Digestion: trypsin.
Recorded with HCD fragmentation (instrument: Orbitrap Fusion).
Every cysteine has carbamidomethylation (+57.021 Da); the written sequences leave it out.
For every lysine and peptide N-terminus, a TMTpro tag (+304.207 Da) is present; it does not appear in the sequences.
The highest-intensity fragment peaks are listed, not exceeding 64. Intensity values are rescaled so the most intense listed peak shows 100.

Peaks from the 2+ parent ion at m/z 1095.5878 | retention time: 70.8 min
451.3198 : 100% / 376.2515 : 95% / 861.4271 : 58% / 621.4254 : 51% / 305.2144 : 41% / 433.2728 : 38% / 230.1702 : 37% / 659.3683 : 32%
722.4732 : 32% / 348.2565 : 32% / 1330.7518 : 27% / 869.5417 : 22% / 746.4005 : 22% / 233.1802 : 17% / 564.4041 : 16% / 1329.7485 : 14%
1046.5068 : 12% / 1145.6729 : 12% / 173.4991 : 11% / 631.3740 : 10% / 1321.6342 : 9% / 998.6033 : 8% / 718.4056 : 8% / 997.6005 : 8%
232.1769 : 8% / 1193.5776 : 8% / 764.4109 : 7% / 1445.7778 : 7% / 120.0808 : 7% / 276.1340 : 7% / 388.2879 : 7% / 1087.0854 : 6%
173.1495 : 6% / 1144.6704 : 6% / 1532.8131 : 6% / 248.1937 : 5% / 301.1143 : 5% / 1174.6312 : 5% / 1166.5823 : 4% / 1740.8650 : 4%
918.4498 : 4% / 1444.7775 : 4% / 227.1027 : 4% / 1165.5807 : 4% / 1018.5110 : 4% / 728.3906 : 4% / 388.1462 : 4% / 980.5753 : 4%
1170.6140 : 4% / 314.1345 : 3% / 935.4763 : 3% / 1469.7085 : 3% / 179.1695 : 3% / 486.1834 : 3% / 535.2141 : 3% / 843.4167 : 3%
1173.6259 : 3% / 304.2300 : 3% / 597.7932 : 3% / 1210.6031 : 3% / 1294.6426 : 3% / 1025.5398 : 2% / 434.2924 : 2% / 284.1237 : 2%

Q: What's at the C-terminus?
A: Lysine, written K.

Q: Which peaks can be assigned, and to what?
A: 451.32: y1; 564.40: y2; 621.43: y3; 722.47: y4; 869.54: y5; 997.60: y6; 1144.67: y7; 1329.75: y9; 1444.78: y10; 376.25: b1; 433.27: b2; 659.37: b4; 746.40: b5; 861.43: b6; 918.45: b7; 1046.51: b8; 1193.58: b9; 1321.63: b10; 434.29: y1-NH3; 980.58: y6-NH3; 1740.87: y13-NH3; 728.39: b5-H2O; 843.42: b6-H2O; 348.26: a1; 631.37: a4; 718.41: a5; 1018.51: a8; 1165.58: a9; 227.10: PE internal; 276.13: QF internal; 284.12: GPE internal; 301.11: DGQ internal; 314.13: PES internal; 388.15: SDGQ internal; 486.18: PESDG internal; 120.08: Imm-F; 305.21: whole tag; 998.60: y6 M+1; 1166.58: a9 M+1; 1445.78: y10 M+1

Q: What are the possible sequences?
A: AGPESDGQFQFTGIK [0.99]

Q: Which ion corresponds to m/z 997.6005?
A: It is y6 at m/z 997.6005: the last 6 residues (QFTGIK), charge 1+.

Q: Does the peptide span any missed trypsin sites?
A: There are none.

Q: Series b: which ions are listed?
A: b1, b2, b4, b5, b6, b7, b8, b9 and b10.